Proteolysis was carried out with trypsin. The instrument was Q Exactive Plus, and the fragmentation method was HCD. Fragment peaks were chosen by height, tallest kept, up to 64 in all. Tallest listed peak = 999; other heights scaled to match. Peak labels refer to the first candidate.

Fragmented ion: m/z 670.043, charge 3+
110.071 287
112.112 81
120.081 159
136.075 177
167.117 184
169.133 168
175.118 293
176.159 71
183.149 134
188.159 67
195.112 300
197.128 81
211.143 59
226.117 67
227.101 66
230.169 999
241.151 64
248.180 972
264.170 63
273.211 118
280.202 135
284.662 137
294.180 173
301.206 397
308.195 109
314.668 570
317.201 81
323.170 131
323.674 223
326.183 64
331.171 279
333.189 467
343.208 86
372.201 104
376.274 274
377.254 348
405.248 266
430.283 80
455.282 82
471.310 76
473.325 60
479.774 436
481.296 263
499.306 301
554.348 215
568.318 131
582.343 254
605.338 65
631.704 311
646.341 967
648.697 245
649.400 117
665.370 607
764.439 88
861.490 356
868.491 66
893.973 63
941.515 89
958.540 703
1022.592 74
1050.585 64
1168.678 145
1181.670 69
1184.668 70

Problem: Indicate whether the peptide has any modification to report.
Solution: The answer is yes: a TMT 6/10/11-plex tag on the N-terminus and oxidation on M4.

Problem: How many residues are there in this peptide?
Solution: 17 residues in total.

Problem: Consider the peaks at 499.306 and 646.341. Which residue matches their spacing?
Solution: The spacing of 147.035 matches methionine (M) with oxidation, whose residue mass is 147.035.

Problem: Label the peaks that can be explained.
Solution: internal PP-CO at 167.12, internal PV-CO at 169.13, y1 at 175.12, internal PL-CO at 183.15, internal PP at 195.11, internal PV at 197.13, internal PL at 211.14, internal PQ at 226.12, whole tag at 230.17, a1 at 273.21, y5 2+ at 284.66, internal PPV at 294.18, b1 at 301.21, internal PPL at 308.20, internal PPQ at 323.17, y3-NH3 at 326.18, y6 2+ at 333.19, y3 at 343.21, internal PPPL at 405.25, a3 at 471.31, y9 2+ at 479.77, b3-H2O at 481.30, b3 at 499.31, y5 at 568.32, b4-CH4SO at 582.34, b4 at 646.34, y6 at 665.37, y7 at 764.44, y8 at 861.49, y9-NH3 at 941.52, y9 at 958.54, a8 at 1022.59, b8 at 1050.59, y11 at 1168.68

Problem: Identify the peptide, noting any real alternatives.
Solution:
1. (+229.16)-APTM(+15.99)PPPLPPVPPQPAR (0.99)

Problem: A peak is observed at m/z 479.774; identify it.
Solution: The peak at m/z 479.774 comes from y9 2+, that is, the last 9 residues (PPVPPQPAR), charge 2+.